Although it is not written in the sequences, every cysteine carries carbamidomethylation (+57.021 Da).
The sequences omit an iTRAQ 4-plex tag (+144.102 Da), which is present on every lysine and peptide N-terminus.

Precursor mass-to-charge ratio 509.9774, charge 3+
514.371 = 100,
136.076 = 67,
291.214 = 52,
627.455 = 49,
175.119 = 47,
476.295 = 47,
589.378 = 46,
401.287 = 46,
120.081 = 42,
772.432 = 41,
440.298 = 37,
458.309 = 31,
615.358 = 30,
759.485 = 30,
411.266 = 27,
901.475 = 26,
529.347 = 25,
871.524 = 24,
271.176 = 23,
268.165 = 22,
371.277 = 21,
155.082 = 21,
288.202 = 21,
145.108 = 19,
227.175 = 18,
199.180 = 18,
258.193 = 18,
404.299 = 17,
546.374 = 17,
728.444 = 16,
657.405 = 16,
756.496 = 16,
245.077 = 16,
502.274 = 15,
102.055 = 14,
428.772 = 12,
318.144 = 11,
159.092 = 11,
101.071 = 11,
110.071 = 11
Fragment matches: 175.12 is y1, 288.20 is y2, 401.29 is y3, 514.37 is y4, 627.46 is y5, 756.50 is y6, 871.52 is y7, 258.19 is b1, 371.28 is b2, 458.31 is b3, 529.35 is b4, 657.41 is b5, 772.43 is b6, 901.48 is b7, 271.18 is y2-17, 440.30 is b3-18, 199.18 is internal-IL-28, 227.18 is internal-IL, 245.08 is internal-DE, 101.07 is imm(Q), 102.06 is imm(E), 145.11 is intact tag
Possible sequences:
- LLSAQDEILLLR, firm, 99%
Formula: C66[13C]3H122N17[15N]O20 | Monoisotopic mass: 1526.9154 Da | Backbone bonds with an ion: 11 of 11 | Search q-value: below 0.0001 | From protein: Sarcolemmal membrane-associated protein (Slmap, Q3URD3) | Protein positions: 594-605 | Protein's organism: Mus musculus | Measured neutral mass: 1526.910 Da | Residues whose order the peaks leave open: none

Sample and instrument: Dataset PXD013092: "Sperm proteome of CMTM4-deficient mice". The sample was prepared from Mus musculus. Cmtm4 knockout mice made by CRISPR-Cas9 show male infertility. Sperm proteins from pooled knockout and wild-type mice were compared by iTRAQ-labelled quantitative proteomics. The sample: material: sperm; itraq mix: Cmtm4 knockout and wild type. Protease used: trypsin. The instrument was Q Exactive.